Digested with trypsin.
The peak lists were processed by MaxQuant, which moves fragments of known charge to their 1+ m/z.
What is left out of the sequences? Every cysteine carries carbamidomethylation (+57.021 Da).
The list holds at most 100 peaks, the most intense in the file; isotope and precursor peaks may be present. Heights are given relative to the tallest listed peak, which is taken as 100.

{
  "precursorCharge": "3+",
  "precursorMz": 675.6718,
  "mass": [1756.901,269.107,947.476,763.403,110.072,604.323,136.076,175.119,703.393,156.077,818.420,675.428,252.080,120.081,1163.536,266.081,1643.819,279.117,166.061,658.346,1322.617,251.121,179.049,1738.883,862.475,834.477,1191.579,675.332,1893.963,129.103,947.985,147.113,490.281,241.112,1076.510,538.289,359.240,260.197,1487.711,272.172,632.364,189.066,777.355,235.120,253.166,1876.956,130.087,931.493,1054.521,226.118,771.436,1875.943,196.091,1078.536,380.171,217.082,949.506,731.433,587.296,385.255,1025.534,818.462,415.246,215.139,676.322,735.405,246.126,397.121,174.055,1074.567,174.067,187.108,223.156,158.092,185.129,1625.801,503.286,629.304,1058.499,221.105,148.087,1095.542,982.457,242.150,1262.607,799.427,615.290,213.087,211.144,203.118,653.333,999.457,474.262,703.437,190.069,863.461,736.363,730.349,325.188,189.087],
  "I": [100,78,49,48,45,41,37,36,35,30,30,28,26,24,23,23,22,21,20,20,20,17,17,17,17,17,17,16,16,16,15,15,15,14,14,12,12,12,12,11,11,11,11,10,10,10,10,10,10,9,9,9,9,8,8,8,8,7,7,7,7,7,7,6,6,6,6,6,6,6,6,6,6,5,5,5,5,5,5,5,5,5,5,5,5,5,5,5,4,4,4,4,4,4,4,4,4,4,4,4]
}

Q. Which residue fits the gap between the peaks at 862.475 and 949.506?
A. Between the peaks lies a gap of 87.031, matching serine (S), for which the residue mass is 87.032.

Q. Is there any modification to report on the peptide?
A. No, none.

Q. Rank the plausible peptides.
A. MHLRPQVSEEDVNMAIR 0.99

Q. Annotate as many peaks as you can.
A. 175.119 y1 +R; 359.240 y3 +AI; 490.281 y4 +M; 604.323 y5 +N; 703.393 y6 +V; 818.420 y7 +D; 1076.510 y9 +EE; 1163.536 y10 +S; 1262.607 y11 +V; 1487.711 y13 +PQ; 1643.819 y14 +R; 1756.901 y15 +L; 1893.963 y16 +H; 269.107 b2 +MH; 538.289 b4 +LR; 763.403 b6 +PQ; 862.475 b7 +V; 949.506 b8 +S; 1322.617 b11 +EED; 158.092 y1-NH3; 587.296 y5-NH3; 1058.499 y9-H2O; 1625.801 y14-H2O; 1738.883 y15-H2O; 1875.943 y16-H2O; 931.493 b8-H2O; 241.112 a2; 735.405 a6; 834.477 a7; 185.129 internal AI; 187.108 internal VS; 189.087 internal SE-CO; 217.082 internal SE; 226.118 internal PQ; 325.188 internal PQV; 110.072 imm(H); 1876.956 y16-H2O M+1

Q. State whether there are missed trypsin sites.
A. No missed sites.

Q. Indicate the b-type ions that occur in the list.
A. b2, b4, b6, b7, b8 and b11.